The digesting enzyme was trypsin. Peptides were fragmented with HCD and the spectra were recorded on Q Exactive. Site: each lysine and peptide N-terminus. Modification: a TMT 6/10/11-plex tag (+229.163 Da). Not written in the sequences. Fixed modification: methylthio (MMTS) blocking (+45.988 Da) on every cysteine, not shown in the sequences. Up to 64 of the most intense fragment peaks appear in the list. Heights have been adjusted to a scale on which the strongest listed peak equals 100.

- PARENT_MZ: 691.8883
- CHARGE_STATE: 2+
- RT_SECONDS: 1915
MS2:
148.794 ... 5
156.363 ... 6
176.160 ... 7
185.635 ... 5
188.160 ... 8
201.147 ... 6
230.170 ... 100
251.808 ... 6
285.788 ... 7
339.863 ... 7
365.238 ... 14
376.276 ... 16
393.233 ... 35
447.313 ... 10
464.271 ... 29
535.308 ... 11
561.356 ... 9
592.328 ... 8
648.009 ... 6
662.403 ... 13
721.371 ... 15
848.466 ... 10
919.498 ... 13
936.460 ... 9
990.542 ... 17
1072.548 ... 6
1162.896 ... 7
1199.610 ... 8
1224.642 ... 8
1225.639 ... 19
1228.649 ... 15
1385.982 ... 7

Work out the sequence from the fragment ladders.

Since the precursor at m/z 691.8883 has charge 2+, its neutral mass is 1381.762 Da.

y series | from C-terminus | start H2O + H+ (19.018):
y1 376.276: +357.258 = K(+229.16)
y2 447.313: +71.037 = A
y3 561.356: +114.043 = N
y4 662.403: +101.047 = T
y ion 848.466: +186.063 = a gap that fits W, or A + D, or E + G (order open)
y ion 919.498: +71.032 = A
y ion 990.542: +71.044 = A
Remainder from the last y ion to MH+: 392.23 = Y with the terminal +229.16

b ions, from the N-terminus, starting at a proton (1.007):
b1 393.233: +392.226 = Y with the terminal +229.16
b2 464.271: +71.038 = A
b3 535.308: +71.037 = A
b4 592.328: +57.020 = G
b5 721.371: +129.043 = E
b7 936.460: +215.089 = a gap that fits N + T, or Q + S (order open)
Going from the last b ion to the whole peptide (MH+ minus water): 428.30 = a gap that fits A + K(+229.16) (order open)

The peptide assignment is YAAGETNAK, for which the calculated mass is 1381.761 Da.

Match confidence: 0.99
Annotation:
- y1 +K, 376.276
- y2 +A, 447.313
- y3 +N, 561.356
- y4 +T, 662.403
- y6 +GE, 848.466
- y7 +A, 919.498
- y8 +A, 990.542
- b1 +Y, 393.233
- b2 +A, 464.271
- b3 +A, 535.308
- b4 +G, 592.328
- b5 +E, 721.371
- b7 +TN, 936.460
- a1, 365.238
- whole tag, 230.170